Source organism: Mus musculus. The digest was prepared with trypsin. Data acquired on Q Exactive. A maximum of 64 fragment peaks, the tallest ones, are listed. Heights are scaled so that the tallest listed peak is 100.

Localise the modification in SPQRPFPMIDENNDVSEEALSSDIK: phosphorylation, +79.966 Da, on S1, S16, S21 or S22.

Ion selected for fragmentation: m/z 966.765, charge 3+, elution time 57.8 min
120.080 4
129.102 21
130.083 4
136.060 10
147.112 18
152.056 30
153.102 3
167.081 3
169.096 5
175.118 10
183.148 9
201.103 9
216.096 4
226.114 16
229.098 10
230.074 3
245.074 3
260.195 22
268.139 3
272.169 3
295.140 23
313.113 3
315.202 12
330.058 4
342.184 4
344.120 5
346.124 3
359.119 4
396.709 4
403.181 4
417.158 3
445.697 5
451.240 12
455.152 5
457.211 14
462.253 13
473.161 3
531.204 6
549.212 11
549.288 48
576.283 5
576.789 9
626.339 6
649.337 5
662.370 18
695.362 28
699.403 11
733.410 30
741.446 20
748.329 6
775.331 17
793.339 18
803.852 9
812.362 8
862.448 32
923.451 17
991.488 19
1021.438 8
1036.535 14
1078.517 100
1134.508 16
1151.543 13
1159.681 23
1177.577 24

Ion(s) b6 at 793.339, y10 at 1078.517 and y11 at 1177.577: match for S1, no match for S16. S1, not S21, is consistent with y7 at 733.410, y8 at 862.448 and y10 at 1078.517. y7 at 733.410, y8 at 862.448 and y10 at 1078.517: consistent with S1, not with S22. site: S1 | peptide: S[Phospho]PQRPFPMIDENNDVSEEALSSDIK.

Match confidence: confident, 99%
Annotation: {"147.112": "y1 +K", "260.195": "y2 +I", "462.253": "y4 +SD", "549.288": "y5 +S", "662.370": "y6 +L", "733.410": "y7 +A", "862.448": "y8 +E", "991.488": "y9 +E", "1078.517": "y10 +S", "1177.577": "y11 +V", "549.212": "b4", "793.339": "b6 +PF", "445.697": "b7²⁺ +P", "1021.438": "b8 +M", "1134.508": "b9 +I", "803.852": "b13²⁺", "129.102": "y1-H2O", "167.081": "b2-H3PO4", "295.140": "b3-H3PO4", "451.240": "b4-H3PO4", "531.204": "b4-H2O", "695.362": "b6-H3PO4", "775.331": "b6-H2O", "396.709": "b7-H3PO4²⁺", "923.451": "b8-H3PO4", "1036.535": "b9-H3PO4", "576.283": "b10-H3PO4²⁺", "812.362": "b14-H3PO4²⁺", "201.103": "int. PM-CO", "229.098": "int. PM", "230.074": "int. ND", "245.074": "int. DE", "342.184": "int. PMI", "344.120": "int. NND", "346.124": "int. SEE", "359.119": "int. DEN", "403.181": "int. LSSD", "417.158": "int. SEEA", "457.211": "int. PMID", "473.161": "int. DENN", "626.339": "int. PQRPF", "120.080": "imm. F"}